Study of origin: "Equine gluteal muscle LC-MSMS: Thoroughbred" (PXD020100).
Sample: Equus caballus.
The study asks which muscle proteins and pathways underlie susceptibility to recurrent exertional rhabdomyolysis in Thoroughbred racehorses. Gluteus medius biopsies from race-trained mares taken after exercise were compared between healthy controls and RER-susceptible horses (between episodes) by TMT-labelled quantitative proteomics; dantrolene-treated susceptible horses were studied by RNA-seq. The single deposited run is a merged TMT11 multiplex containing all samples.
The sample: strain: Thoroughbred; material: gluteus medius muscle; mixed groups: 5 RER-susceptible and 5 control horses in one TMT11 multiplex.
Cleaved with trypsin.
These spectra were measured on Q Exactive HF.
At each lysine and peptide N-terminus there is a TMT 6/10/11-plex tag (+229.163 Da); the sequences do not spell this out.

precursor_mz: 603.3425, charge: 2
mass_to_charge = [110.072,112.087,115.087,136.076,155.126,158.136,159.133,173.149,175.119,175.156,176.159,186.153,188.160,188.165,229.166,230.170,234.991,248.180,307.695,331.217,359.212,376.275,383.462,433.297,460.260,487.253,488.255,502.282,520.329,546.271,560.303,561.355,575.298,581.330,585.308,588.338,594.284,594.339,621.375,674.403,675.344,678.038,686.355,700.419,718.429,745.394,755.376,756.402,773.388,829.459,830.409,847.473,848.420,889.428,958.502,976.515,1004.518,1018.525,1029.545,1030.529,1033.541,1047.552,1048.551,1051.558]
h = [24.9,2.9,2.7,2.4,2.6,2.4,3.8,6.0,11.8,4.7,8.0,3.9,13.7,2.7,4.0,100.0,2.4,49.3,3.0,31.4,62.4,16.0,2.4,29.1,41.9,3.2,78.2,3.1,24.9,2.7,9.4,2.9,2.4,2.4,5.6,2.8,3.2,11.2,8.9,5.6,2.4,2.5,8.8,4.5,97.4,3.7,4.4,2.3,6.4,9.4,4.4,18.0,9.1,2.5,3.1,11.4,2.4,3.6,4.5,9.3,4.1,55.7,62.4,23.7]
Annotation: y1 +K 376.275 | y2 +G 433.297 | y3 +S 520.329 | y4 +T 621.375 | y5 +P 718.429 | y6 +E 847.473 | b1 +E 359.212 | b2 +E 488.255 | b3 +P 585.308 | b4 +T 686.355 | b5 +S 773.388 | b6 +G 830.409 | y5-H2O 700.419 | y6-H2O 829.459 | b5-H2O 755.376 | a1 331.217 | a2 460.260 | a5 745.394 | parent-H2O++ 594.339 | whole tag 230.170
Top hit: EEPTSGK (prob. 99%)
Formula: C46[13C]8H90N10[15N]2O18
Theoretical neutral mass: 1204.6705 Da
Precursor error: -0.1 ppm
Share of listed intensity explained: 59%